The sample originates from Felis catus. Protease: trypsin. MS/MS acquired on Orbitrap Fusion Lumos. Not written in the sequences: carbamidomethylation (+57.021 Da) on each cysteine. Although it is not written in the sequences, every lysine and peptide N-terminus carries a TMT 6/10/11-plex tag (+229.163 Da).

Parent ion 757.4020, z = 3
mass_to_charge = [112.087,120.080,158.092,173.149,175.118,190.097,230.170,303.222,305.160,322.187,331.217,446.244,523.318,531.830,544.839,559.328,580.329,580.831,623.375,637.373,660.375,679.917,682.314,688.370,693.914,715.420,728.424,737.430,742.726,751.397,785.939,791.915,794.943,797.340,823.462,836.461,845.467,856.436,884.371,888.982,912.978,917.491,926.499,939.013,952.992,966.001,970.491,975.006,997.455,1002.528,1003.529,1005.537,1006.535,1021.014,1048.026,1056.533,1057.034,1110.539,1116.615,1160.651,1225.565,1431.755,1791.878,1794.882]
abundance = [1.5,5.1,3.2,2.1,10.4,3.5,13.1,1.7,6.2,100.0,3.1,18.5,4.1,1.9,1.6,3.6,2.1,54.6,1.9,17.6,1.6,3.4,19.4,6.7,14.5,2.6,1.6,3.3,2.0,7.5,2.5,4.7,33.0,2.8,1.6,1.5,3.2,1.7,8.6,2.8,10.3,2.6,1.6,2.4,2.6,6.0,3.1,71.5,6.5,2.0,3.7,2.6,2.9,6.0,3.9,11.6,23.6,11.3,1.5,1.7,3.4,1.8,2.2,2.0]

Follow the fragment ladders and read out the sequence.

Given a precursor m/z of 757.4020 and a charge of 3+, the neutral mass equals 2269.184 Da.

y series, C-terminal residue first, counted from water plus a proton (19.018):
y1 175.118: +156.100 = R
y2 322.187: +147.069 = F
y? 682.314: +360.127 = an unassigned stretch
y? 797.340: +115.026 = D
y? 884.371: +87.031 = S
y? 997.455: +113.084 = L/I
y? 1110.539: +113.084 = L/I
y? 1225.565: +115.026 = D
The last y ion falls 1044.63 short of MH+, which corresponds to an unassigned stretch

b series, N-terminal residue first, counted from a proton (1.007):
b1 331.217: +330.210 = T with the terminal +229.16
b2 446.244: +115.027 = D
b3 559.328: +113.084 = L/I
b4 688.370: +129.042 = E
b6 1160.651: +472.281 = tentatively D + K(+229.16), order unknown

From b 688.370, y 1225.565 and the neutral mass: 357.26 = K(+229.16)

So far the sequence reads TDLEKDLLSD[360.127]FR, with masses in place of the unread parts. Mass does not tell L from I, so L stands for either.

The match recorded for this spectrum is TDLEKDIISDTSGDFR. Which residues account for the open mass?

360.127 = TSGD (calculated 360.128)
The peptide's calculated mass is 2269.184 Da.

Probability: 0.99
Explained peaks: imm R-NH3 at 112.087; imm F at 120.080; y1-NH3 at 158.092; y1 at 175.118; intact tag at 230.170; a1 at 303.222; y2-NH3 at 305.160; y2 at 322.187; b1 at 331.217; b2 at 446.244; b5^2 at 523.318; b3 at 559.328; b6^2 at 580.831; b7^2 at 637.373; a4 at 660.375; y6 at 682.314; b4 at 688.370; b8^2 at 693.914; DLEK internal at 715.420; b9-H2O^2 at 728.424; b9^2 at 737.430; precursor-H2O^3 at 751.397; b10-H2O^2 at 785.939; y12^2 at 791.915; b10^2 at 794.943; y7 at 797.340; b11-H2O^2 at 836.461; b11^2 at 845.467; y13^2 at 856.436; y8 at 884.371; b12^2 at 888.982; y14^2 at 912.978; b13^2 at 917.491; b14-H2O^2 at 966.001; y15^2 at 970.491; b14^2 at 975.006; y9 at 997.455; y10 at 1110.539; b6 at 1160.651; y11 at 1225.565